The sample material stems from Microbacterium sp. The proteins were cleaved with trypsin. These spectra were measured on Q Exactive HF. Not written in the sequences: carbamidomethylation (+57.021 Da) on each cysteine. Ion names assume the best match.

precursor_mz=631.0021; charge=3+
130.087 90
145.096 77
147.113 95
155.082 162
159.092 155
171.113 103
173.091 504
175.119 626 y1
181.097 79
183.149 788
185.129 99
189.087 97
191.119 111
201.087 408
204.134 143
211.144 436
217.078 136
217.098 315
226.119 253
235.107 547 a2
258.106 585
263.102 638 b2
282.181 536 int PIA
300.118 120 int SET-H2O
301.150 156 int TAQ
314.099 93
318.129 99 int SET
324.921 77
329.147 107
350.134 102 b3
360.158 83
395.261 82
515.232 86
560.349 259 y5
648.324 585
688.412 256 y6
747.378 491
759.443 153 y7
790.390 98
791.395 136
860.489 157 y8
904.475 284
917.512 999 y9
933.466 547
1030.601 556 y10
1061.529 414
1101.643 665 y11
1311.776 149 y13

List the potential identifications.
FDSETPIALGTAQGTVKR
Probability correct: 0.99
Likely co-fragmented peptide: AEGAWVTDVEGK (2+, m/z 631.31): 147.113 is y1, 201.087 is b2, 204.134 is y2, 258.106 is b3, 329.147 is b4, 648.324 is y6, 933.466 is y8, 1061.529 is y10